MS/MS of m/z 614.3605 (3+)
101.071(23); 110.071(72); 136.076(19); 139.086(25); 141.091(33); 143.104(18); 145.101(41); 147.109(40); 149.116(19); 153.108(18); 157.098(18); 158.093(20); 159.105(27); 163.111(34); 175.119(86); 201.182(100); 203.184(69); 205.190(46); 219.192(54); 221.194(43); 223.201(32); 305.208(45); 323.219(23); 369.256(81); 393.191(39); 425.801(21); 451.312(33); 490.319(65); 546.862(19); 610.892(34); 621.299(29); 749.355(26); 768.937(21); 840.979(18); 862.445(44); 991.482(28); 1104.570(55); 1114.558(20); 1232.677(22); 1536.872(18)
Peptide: [+304.2054]-K[+304.2054]LELQVESMR [confident, 99%]
Modifications: an iTRAQ 8-plex tag on the N-terminus and an iTRAQ 8-plex tag on K1
Theoretical neutral mass: 1840.0702 Da
Precursor error: -5.7 ppm
Residues the ladder does not order: V6-E7, S8-M9
Peak identities:
mz,ion
175.119,y1
393.191,y3
621.299,y5
749.355,y6
862.445,y7
991.482,y8
1104.570,y9
369.256,b1 2+
425.801,b2 2+
490.319,b3 2+
546.862,b4 2+
610.892,b5 2+
158.093,y1-NH3
101.071,immonium Q

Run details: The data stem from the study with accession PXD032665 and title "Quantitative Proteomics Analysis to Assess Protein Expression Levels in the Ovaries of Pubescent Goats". The origin of the sample is Capra hircus. Sample conditions: strain: Anhui white goat; material: ovary; itraq mix: prepubertal and pubertal ovaries. Peptides were generated by digestion with trypsin. Run on Q Exactive HF.